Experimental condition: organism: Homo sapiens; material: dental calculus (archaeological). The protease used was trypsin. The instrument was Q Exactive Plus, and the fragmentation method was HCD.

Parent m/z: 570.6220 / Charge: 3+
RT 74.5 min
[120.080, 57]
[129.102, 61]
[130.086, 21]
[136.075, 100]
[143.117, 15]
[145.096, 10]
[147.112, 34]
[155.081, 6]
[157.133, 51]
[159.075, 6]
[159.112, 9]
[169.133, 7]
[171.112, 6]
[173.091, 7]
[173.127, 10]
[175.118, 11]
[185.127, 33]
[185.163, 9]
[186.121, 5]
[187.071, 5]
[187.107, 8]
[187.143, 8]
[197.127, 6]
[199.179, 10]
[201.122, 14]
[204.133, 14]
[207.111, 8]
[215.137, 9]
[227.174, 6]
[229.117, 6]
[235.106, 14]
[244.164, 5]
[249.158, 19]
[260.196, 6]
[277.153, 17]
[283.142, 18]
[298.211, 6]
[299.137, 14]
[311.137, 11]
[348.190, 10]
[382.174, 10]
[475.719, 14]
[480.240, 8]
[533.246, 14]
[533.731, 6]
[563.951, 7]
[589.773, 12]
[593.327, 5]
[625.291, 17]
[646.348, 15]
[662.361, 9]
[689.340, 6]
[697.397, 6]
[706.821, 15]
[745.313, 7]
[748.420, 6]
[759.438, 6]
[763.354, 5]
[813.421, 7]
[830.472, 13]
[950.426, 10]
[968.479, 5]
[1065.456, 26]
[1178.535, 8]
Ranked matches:
* ALLYAIN(deam)GGRDEMTGK | 99%
Modified residues: deamidation on N7
Calculated mass: 1708.8454 Da
Intensity explained: 60%
Cleavages seen: 8 of 15
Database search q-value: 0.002
Observed mass: 1708.844 Da
Marked peaks:
y(1)-H2O: 129.102
y(1)-NH3: 130.086
imm(Y): 136.075
y(1): 147.112
a(2): 157.133
TG internal: 159.075
b(2): 185.127
y(2)-H2O: 186.121
y(2)-NH3: 187.107
LL-CO internal: 199.179
IN(deam)-CO internal: 201.122
y(2): 204.133
YA-CO internal: 207.111
LL internal: 227.174
IN(deam) internal: 229.117
YA internal: 235.106
LY-CO internal: 249.158
LY internal: 277.153
b(3): 298.211
LYA internal: 348.190
y(9)²⁺: 475.719
y(11)²⁺: 589.773
y(12)²⁺: 625.291
y(13)²⁺: 706.821
y(9): 950.426
y(10): 1065.456
y(11): 1178.535